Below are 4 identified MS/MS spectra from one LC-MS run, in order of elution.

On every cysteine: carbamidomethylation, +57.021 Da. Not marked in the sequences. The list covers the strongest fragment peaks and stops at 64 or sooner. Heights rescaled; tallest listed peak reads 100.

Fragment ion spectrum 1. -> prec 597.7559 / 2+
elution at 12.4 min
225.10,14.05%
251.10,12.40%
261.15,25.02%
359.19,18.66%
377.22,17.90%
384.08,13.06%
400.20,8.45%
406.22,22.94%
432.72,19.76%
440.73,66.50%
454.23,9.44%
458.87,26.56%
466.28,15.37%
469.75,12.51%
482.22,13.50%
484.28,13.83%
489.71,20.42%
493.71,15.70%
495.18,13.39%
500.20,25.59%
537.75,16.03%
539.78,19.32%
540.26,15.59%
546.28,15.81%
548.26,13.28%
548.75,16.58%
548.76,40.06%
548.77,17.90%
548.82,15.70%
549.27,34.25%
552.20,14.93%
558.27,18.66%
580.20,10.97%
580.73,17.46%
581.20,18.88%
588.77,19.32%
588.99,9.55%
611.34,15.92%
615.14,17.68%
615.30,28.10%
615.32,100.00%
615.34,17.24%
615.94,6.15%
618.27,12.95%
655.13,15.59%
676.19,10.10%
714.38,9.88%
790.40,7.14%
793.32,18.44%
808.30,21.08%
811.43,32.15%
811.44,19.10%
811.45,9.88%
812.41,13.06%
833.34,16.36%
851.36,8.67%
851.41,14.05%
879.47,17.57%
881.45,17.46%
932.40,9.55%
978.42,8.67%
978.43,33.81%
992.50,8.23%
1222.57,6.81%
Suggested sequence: SES(ph)PVPQNEK 0.90
Modified residues: phosphorylation on S3
Intensity explained: 30%
Backbone bonds with an ion: 4 of 9
Stretches of unproven order: S1-E2, P6-K10
Peak annotations:
225.10,14.05% "n/a"
251.10,12.40% "n/a"
261.15,25.02% "n/a"
359.19,18.66% "n/a"
377.22,17.90% "n/a"
384.08,13.06% "b(3)"
400.20,8.45% "n/a"
406.22,22.94% "y(7)^2"
432.72,19.76% "n/a"
440.73,66.50% "y(8)-H3PO4^2"
454.23,9.44% "n/a"
458.87,26.56% "n/a"
466.28,15.37% "n/a"
469.75,12.51% "n/a"
482.22,13.50% "b(5)-H3PO4"
484.28,13.83% "n/a"
489.71,20.42% "y(8)^2"
493.71,15.70% "n/a"
495.18,13.39% "n/a"
500.20,25.59% "n/a"
537.75,16.03% "n/a"
539.78,19.32% "n/a"
540.26,15.59% "n/a"
546.28,15.81% "n/a"
548.26,13.28% "n/a"
548.75,16.58% "n/a"
548.76,40.06% "precursor-H3PO4^2"
548.77,17.90% "n/a"
548.82,15.70% "n/a"
549.27,34.25% "n/a"
552.20,14.93% "n/a"
558.27,18.66% "n/a"
580.20,10.97% "b(5)"
580.73,17.46% "n/a"
581.20,18.88% "n/a"
588.77,19.32% "n/a"
588.99,9.55% "n/a"
611.34,15.92% "n/a"
615.14,17.68% "n/a"
615.30,28.10% "n/a"
615.32,100.00% "y(5)"
615.34,17.24% "n/a"
615.94,6.15% "n/a"
618.27,12.95% "n/a"
655.13,15.59% "n/a"
676.19,10.10% "n/a"
714.38,9.88% "y(6)"
790.40,7.14% "n/a"
793.32,18.44% "n/a"
808.30,21.08% "n/a"
811.43,32.15% "y(7)"
811.44,19.10% "n/a"
811.45,9.88% "n/a"
812.41,13.06% "n/a"
833.34,16.36% "n/a"
851.36,8.67% "n/a"
851.41,14.05% "n/a"
879.47,17.57% "n/a"
881.45,17.46% "n/a"
932.40,9.55% "n/a"
978.42,8.67% "n/a"
978.43,33.81% "y(8)"
992.50,8.23% "n/a"
1222.57,6.81% "n/a"

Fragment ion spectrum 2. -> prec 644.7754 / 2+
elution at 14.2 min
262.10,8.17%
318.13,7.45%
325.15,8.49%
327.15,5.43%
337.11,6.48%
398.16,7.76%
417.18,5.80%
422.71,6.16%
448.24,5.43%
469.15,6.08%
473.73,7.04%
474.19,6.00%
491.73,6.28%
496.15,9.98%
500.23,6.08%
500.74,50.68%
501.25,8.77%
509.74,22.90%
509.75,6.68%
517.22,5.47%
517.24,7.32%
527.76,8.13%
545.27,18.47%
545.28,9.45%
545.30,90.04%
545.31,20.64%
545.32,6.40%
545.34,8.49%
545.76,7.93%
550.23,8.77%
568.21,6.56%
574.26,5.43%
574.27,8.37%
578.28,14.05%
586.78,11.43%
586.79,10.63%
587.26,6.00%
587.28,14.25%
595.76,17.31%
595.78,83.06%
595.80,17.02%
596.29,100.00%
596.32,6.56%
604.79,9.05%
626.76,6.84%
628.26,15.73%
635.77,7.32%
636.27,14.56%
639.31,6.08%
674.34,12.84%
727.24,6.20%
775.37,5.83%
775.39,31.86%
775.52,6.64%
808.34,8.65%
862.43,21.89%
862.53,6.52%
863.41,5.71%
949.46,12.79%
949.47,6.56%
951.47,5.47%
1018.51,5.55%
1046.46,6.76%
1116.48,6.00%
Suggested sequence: TAS(ph)SSTEPSVSR 0.85 / T(ph)ASSSTEPSVSR 0.05
Modified residues: phosphorylation on S3
Intensity explained: 51%
Backbone bonds with an ion: 6 of 11
Stretches of unproven order: T1-S3, S9-R12
Peak annotations, taking the likeliest candidate:
262.10,8.17% "n/a"
318.13,7.45% "int(STE)"
325.15,8.49% "n/a"
327.15,5.43% "n/a"
337.11,6.48% "n/a"
398.16,7.76% "n/a"
417.18,5.80% "n/a"
422.71,6.16% "y(8)-H2O^2"
448.24,5.43% "y(4)"
469.15,6.08% "n/a"
473.73,7.04% "n/a"
474.19,6.00% "n/a"
491.73,6.28% "n/a"
496.15,9.98% "b(5)-H2O"
500.23,6.08% "n/a"
500.74,50.68% "n/a"
501.25,8.77% "n/a"
509.74,22.90% "y(10)-H3PO4^2"
509.75,6.68% "n/a"
517.22,5.47% "b(6)-H3PO4"
517.24,7.32% "n/a"
527.76,8.13% "n/a"
545.27,18.47% "y(11)-H3PO4^2"
545.28,9.45% "n/a"
545.30,90.04% "y(5)"
545.31,20.64% "n/a"
545.32,6.40% "n/a"
545.34,8.49% "n/a"
545.76,7.93% "n/a"
550.23,8.77% "y(10)-NH3^2"
568.21,6.56% "n/a"
574.26,5.43% "n/a"
574.27,8.37% "n/a"
578.28,14.05% "n/a"
586.78,11.43% "n/a"
586.79,10.63% "n/a"
587.26,6.00% "n/a"
587.28,14.25% "n/a"
595.76,17.31% "n/a"
595.78,83.06% "precursor-H3PO4^2"
595.80,17.02% "n/a"
596.29,100.00% "precursor-H3PO4^2 M+1"
596.32,6.56% "n/a"
604.79,9.05% "n/a"
626.76,6.84% "n/a"
628.26,15.73% "n/a"
635.77,7.32% "precursor-H2O^2"
636.27,14.56% "precursor-NH3^2"
639.31,6.08% "n/a"
674.34,12.84% "y(6)"
727.24,6.20% "n/a"
775.37,5.83% "n/a"
775.39,31.86% "y(7)"
775.52,6.64% "n/a"
808.34,8.65% "n/a"
862.43,21.89% "y(8)"
862.53,6.52% "n/a"
863.41,5.71% "n/a"
949.46,12.79% "y(9)"
949.47,6.56% "n/a"
951.47,5.47% "n/a"
1018.51,5.55% "n/a"
1046.46,6.76% "n/a"
1116.48,6.00% "n/a"

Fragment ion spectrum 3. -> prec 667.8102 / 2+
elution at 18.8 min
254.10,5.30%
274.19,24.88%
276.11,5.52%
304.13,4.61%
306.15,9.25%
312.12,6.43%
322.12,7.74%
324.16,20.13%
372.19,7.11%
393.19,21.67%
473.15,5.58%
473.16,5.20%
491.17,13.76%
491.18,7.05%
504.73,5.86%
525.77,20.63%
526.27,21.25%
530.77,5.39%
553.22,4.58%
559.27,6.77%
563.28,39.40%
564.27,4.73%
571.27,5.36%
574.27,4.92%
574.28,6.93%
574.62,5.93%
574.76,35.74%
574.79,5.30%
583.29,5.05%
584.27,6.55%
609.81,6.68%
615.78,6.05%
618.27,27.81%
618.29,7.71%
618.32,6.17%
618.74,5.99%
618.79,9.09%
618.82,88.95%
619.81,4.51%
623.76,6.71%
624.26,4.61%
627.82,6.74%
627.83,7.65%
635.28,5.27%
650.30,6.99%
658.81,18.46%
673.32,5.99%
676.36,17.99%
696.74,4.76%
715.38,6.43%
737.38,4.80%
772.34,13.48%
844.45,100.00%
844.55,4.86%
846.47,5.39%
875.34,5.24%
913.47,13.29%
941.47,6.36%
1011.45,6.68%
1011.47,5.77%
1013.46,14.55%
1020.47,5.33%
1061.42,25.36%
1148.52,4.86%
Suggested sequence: VSHS(ph)PALSSDVR 0.99
Modified residues: phosphorylation on S4
Intensity explained: 68%
Backbone bonds with an ion: 7 of 11
Stretches of unproven order: P5-A6, S8-D10, V11-R12
Peak annotations:
254.10,5.30% "n/a"
274.19,24.88% "y(2)"
276.11,5.52% "n/a"
304.13,4.61% "n/a"
306.15,9.25% "b(3)-H2O"
312.12,6.43% "n/a"
322.12,7.74% "n/a"
324.16,20.13% "b(3)"
372.19,7.11% "y(3)-NH3"
393.19,21.67% "b(4)-H3PO4"
473.15,5.58% "n/a"
473.16,5.20% "b(4)-H2O"
491.17,13.76% "b(4)"
491.18,7.05% "n/a"
504.73,5.86% "n/a"
525.77,20.63% "y(10)-H3PO4^2"
526.27,21.25% "y(10)-H3PO4^2 M+1"
530.77,5.39% "n/a"
553.22,4.58% "n/a"
559.27,6.77% "n/a"
563.28,39.40% "y(5)"
564.27,4.73% "n/a"
571.27,5.36% "int(PALSSD)"
574.27,4.92% "n/a"
574.28,6.93% "n/a"
574.62,5.93% "n/a"
574.76,35.74% "y(10)^2"
574.79,5.30% "n/a"
583.29,5.05% "n/a"
584.27,6.55% "n/a"
609.81,6.68% "n/a"
615.78,6.05% "n/a"
618.27,27.81% "y(11)^2"
618.29,7.71% "n/a"
618.32,6.17% "n/a"
618.74,5.99% "n/a"
618.79,9.09% "n/a"
618.82,88.95% "precursor-H3PO4^2"
619.81,4.51% "n/a"
623.76,6.71% "n/a"
624.26,4.61% "n/a"
627.82,6.74% "n/a"
627.83,7.65% "n/a"
635.28,5.27% "n/a"
650.30,6.99% "n/a"
658.81,18.46% "precursor-H2O^2"
673.32,5.99% "n/a"
676.36,17.99% "y(6)"
696.74,4.76% "n/a"
715.38,6.43% "n/a"
737.38,4.80% "n/a"
772.34,13.48% "b(7)"
844.45,100.00% "y(8)"
844.55,4.86% "n/a"
846.47,5.39% "n/a"
875.34,5.24% "n/a"
913.47,13.29% "y(9)-H3PO4"
941.47,6.36% "n/a"
1011.45,6.68% "y(9)"
1011.47,5.77% "n/a"
1013.46,14.55% "n/a"
1020.47,5.33% "n/a"
1061.42,25.36% "b(10)"
1148.52,4.86% "y(10)"

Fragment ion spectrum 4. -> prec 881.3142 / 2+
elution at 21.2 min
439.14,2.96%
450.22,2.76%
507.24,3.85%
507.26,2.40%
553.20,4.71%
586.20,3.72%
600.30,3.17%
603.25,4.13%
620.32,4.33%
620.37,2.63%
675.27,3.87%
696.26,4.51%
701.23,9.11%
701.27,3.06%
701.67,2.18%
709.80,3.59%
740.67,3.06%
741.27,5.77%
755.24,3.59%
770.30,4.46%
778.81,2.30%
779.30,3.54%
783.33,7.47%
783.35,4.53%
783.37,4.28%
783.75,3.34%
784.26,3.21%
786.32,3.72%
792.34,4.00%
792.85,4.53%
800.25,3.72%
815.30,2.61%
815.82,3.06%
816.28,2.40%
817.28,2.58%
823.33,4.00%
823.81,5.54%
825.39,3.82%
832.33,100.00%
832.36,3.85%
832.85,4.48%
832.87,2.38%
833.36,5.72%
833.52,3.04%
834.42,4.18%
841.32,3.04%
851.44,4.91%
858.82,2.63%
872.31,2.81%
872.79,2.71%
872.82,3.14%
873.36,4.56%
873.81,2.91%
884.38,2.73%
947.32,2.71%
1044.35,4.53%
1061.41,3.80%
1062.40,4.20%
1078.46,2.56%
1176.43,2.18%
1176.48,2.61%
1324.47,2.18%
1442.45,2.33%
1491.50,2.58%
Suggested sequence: RDS(ph)FDNCS(ph)LGESSK 0.90
Modified residues: phosphorylation on S3 and phosphorylation on S8
Intensity explained: 46%
Backbone bonds with an ion: 5 of 13
Stretches of unproven order: R1-F4, N6-S8, E11-K14
Peak annotations:
439.14,2.96% "n/a"
450.22,2.76% "y(4)"
507.24,3.85% "y(5)"
507.26,2.40% "n/a"
553.20,4.71% "n/a"
586.20,3.72% "b(4)"
600.30,3.17% "n/a"
603.25,4.13% "b(5)-H3PO4"
620.32,4.33% "y(6)"
620.37,2.63% "n/a"
675.27,3.87% "n/a"
696.26,4.51% "n/a"
701.23,9.11% "b(5)"
701.27,3.06% "n/a"
701.67,2.18% "n/a"
709.80,3.59% "n/a"
740.67,3.06% "n/a"
741.27,5.77% "n/a"
755.24,3.59% "n/a"
770.30,4.46% "y(7)-NH3"
778.81,2.30% "n/a"
779.30,3.54% "n/a"
783.33,7.47% "n/a"
783.35,4.53% "n/a"
783.37,4.28% "n/a"
783.75,3.34% "n/a"
784.26,3.21% "n/a"
786.32,3.72% "n/a"
792.34,4.00% "n/a"
792.85,4.53% "n/a"
800.25,3.72% "n/a"
815.30,2.61% "n/a"
815.82,3.06% "n/a"
816.28,2.40% "n/a"
817.28,2.58% "n/a"
823.33,4.00% "n/a"
823.81,5.54% "n/a"
825.39,3.82% "n/a"
832.33,100.00% "precursor-H3PO4^2"
832.36,3.85% "n/a"
832.85,4.48% "n/a"
832.87,2.38% "n/a"
833.36,5.72% "n/a"
833.52,3.04% "n/a"
834.42,4.18% "n/a"
841.32,3.04% "n/a"
851.44,4.91% "n/a"
858.82,2.63% "n/a"
872.31,2.81% "precursor-H2O^2"
872.79,2.71% "precursor-NH3^2"
872.82,3.14% "n/a"
873.36,4.56% "n/a"
873.81,2.91% "n/a"
884.38,2.73% "n/a"
947.32,2.71% "n/a"
1044.35,4.53% "y(9)-NH3"
1061.41,3.80% "y(9)"
1062.40,4.20% "n/a"
1078.46,2.56% "y(10)-H3PO4"
1176.43,2.18% "y(10)"
1176.48,2.61% "n/a"
1324.47,2.18% "n/a"
1442.45,2.33% "n/a"
1491.50,2.58% "n/a"

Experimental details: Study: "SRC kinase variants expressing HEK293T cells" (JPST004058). The sample was taken from Homo sapiens. Sample details: strain: HEK293T; material: cell lysate; extract: TiO2 phosphopeptide enrichment. Proteolysis was carried out with trypsin.